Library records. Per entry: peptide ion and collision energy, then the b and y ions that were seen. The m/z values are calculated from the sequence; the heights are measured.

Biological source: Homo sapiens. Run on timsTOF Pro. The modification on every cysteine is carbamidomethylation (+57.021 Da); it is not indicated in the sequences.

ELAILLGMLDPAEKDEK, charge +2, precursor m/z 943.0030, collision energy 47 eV
243.134 : 17 (b2+), 276.155 : 18 (y2+),
314.171 : 65 (b3+), 391.182 : 13 (y3+),
427.255 : 78 (b4+), 519.277 : 12 (y4+),
540.339 : 79 (b5+), 648.320 : 8 (y5+),
653.423 : 19 (b6+), 710.445 : 22 (b7+),
719.357 : 6 (y6+), 816.410 : 100 (y7+),
841.485 : 12 (b8+), 931.437 : 20 (y8+),
954.569 : 6 (b9+), 1044.521 : 13 (y9+),
1069.596 : 8 (b10+), 1175.561 : 9 (y10+),
1232.583 : 28 (y11+), 1345.667 : 11 (y12+),
1458.751 : 4 (y13+), 1571.835 : 3 (y14+),
1642.872 : 5 (y15+)

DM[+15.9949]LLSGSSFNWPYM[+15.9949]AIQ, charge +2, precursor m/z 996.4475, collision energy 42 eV
263.070 : 35 (b2+), 331.198 : 65 (y3+),
376.154 : 39 (b3+), 478.233 : 9 (y4+),
489.238 : 28 (b4+), 576.270 : 29 (b5+),
720.323 : 41 (b7+), 738.349 : 100 (y6+),
807.355 : 8 (b8+), 924.428 : 18 (y7+),
1038.471 : 37 (y8+), 1068.467 : 26 (b10+)

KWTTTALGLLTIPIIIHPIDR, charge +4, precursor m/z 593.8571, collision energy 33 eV
319.174 : 22 (y5++), 403.230 : 19 (y3+),
416.229 : 7 (b3+), 430.237 : 21 (b8++),
432.259 : 21 (y7++), 488.801 : 16 (y8++),
500.283 : 51 (y4+), 517.277 : 13 (b4+),
537.327 : 100 (y9++), 593.869 : 24 (y10++),
618.325 : 6 (b5+), 637.342 : 32 (y5+),
650.387 : 10 (b12++), 689.362 : 30 (b6+),
750.426 : 19 (y6+), 802.446 : 17 (b7+),
859.467 : 31 (b8+), 863.510 : 33 (y7+),
972.551 : 16 (b9+), 976.594 : 13 (y8+),
985.596 : 14 (b18++), 1073.647 : 20 (y9+),
1099.651 : 3 (b20++)

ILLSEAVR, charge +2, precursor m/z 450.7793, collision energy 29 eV
227.175 : 6 (b2+), 274.187 : 12 (y2+),
345.224 : 14 (y3+), 474.267 : 15 (y4+),
561.299 : 77 (y5+), 674.383 : 100 (y6+),
787.467 : 39 (y7+)

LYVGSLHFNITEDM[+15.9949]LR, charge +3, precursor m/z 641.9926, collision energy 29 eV
277.155 : 39 (b2+), 376.223 : 53 (b3+),
435.238 : 21 (y3+), 550.265 : 75 (y4+),
633.361 : 9 (b6+), 646.309 : 100 (y10++),
679.308 : 53 (y5+), 702.851 : 54 (y11++),
745.370 : 53 (b13++), 746.367 : 49 (y12++),
770.420 : 31 (b7+), 774.877 : 81 (y13++),
780.356 : 49 (y6+), 824.412 : 74 (y14++),
893.440 : 9 (y7+), 905.943 : 83 (y15++),
1007.483 : 20 (y8+), 1031.531 : 21 (b9+),
1154.551 : 11 (y9+), 1291.610 : 29 (y10+)

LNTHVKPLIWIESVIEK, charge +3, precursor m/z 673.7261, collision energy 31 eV
228.134 : 40 (b2+), 276.155 : 55 (y2+),
329.182 : 45 (b3+), 389.239 : 28 (y3+),
409.237 : 42 (y7++), 452.274 : 40 (b8++),
466.241 : 39 (b4+), 488.308 : 53 (y4+),
502.277 : 93 (y8++), 508.816 : 95 (b9++),
565.309 : 47 (b5+), 575.340 : 45 (y5+),
601.856 : 91 (b10++), 658.398 : 54 (b11++),
663.887 : 40 (y11++), 693.404 : 47 (b6+),
704.383 : 58 (y6+), 722.919 : 46 (b12++),
727.935 : 30 (y12++), 766.435 : 52 (b13++),
790.457 : 17 (b7+), 817.467 : 82 (y7+),
845.998 : 41 (y14++), 896.522 : 100 (y15++),
903.541 : 27 (b8+), 953.543 : 48 (y16++),
1003.546 : 30 (y8+), 1016.625 : 34 (b9+),
1116.630 : 15 (y9+), 1202.704 : 32 (b10+),
1326.767 : 73 (y11+), 1553.930 : 23 (y13+)

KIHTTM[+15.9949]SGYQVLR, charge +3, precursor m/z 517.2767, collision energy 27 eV
387.271 : 17 (y3+), 480.293 : 12 (b4+),
485.245 : 23 (y8++), 515.330 : 100 (y4+),
581.341 : 40 (b5+), 582.279 : 13 (b10++),
631.814 : 30 (b11++), 678.393 : 24 (y5+),
735.415 : 30 (y6+), 872.429 : 21 (b8+),
969.482 : 13 (y8+)

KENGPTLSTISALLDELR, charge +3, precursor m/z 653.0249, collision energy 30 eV
414.217 : 62 (b8++), 532.273 : 44 (y4+),
627.310 : 45 (b6+), 645.357 : 34 (y5+),
740.394 : 17 (b7+), 758.441 : 100 (y6+),
829.478 : 27 (y7+), 916.510 : 56 (y8+),
928.473 : 59 (b9+), 1130.642 : 70 (y10+),
1312.711 : 11 (b13+)

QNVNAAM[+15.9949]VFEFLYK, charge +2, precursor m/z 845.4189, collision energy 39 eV
243.109 : 39 (b2+), 310.176 : 100 (y2+),
342.177 : 63 (b3+), 423.260 : 20 (y3+),
456.220 : 55 (b4+), 527.257 : 31 (b5+),
570.329 : 44 (y4+), 598.294 : 27 (b6+),
699.371 : 38 (y5+), 745.330 : 15 (b7+),
844.398 : 38 (b8+), 846.440 : 99 (y6+),
945.508 : 31 (y7+), 1092.543 : 67 (y8+),
1120.509 : 14 (b10+), 1163.581 : 35 (y9+),
1234.618 : 28 (y10+), 1348.661 : 34 (y11+),
1380.662 : 23 (b12+), 1447.729 : 31 (y12+)

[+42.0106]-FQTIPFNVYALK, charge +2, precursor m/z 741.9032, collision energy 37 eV
260.197 : 100 (y2+), 331.234 : 69 (y3+),
494.297 : 58 (y4+), 593.366 : 88 (y5+),
890.441 : 88 (b7+), 989.509 : 96 (b8+),
1152.572 : 50 (b9+), 1223.609 : 71 (b10+),
1336.694 : 44 (b11+)

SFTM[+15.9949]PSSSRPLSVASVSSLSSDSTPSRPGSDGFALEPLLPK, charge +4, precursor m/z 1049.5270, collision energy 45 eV
235.108 : 42 (b2+), 244.166 : 70 (y2+),
336.155 : 71 (b3+), 357.250 : 22 (y3+),
483.191 : 24 (b4+), 567.386 : 37 (y5+),
604.292 : 37 (b11++), 696.429 : 27 (y6+),
720.890 : 58 (y14++), 776.377 : 68 (b15++),
825.911 : 44 (b16++), 869.427 : 36 (b17++),
890.983 : 49 (y17++), 912.943 : 24 (b18++),
941.507 : 59 (y18++), 969.485 : 24 (b19++),
985.023 : 50 (y19++), 997.441 : 48 (b9+),
1013.002 : 33 (b20++), 1042.537 : 23 (y20++),
1084.640 : 35 (y10+), 1086.053 : 31 (y21++),
1129.569 : 87 (y22++), 1186.111 : 10 (y23++),
1229.627 : 9 (y24++), 1273.143 : 47 (y25++),
1294.610 : 19 (b12+), 1322.677 : 100 (y26++),
1366.193 : 36 (y27++), 1451.246 : 37 (y29++)